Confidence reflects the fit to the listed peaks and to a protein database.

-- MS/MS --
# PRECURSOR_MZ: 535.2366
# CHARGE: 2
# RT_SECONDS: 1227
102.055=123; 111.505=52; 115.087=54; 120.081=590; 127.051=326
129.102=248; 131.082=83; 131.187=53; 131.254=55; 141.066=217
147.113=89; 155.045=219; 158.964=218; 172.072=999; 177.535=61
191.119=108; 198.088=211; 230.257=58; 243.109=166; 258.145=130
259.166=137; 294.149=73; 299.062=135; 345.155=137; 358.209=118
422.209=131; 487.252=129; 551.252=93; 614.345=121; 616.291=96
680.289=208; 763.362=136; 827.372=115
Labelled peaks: 147.11 = y1; 422.21 = y3; 551.25 = y4; 680.29 = y5; 827.37 = y6; 172.07 = b2; 243.11 = b3; 129.10 = y1-H2O; 258.15 = y2-NH3; 358.21 = y3-CH4SO; 487.25 = y4-CH4SO; 763.36 = y6-CH4SO; 155.05 = b2-NH3; 102.06 = imm E; 120.08 = imm F
Potential peptides:
1) GNAFEEM[Oxidation]QK | 99%
PTMs: oxidation on M7; Molecular formula: C44H68N12O17S; Monoisotopic mass: 1068.4546 Da; Error: +3.8 ppm; Explained intensity: 61%; Source protein: M18 family aminopeptidase (TPE_0818, S6A870); Location: 296-304; Order not shown by the fragments: G1-N2, M7-Q8

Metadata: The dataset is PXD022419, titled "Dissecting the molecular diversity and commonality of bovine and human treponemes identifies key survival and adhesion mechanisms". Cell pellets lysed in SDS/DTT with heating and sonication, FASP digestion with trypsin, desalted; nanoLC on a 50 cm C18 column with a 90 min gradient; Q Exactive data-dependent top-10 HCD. Conditions of this sample: organism: Treponema pedis; material: cell pellet. Digestion was done with trypsin. Instrument for these spectra: Q Exactive.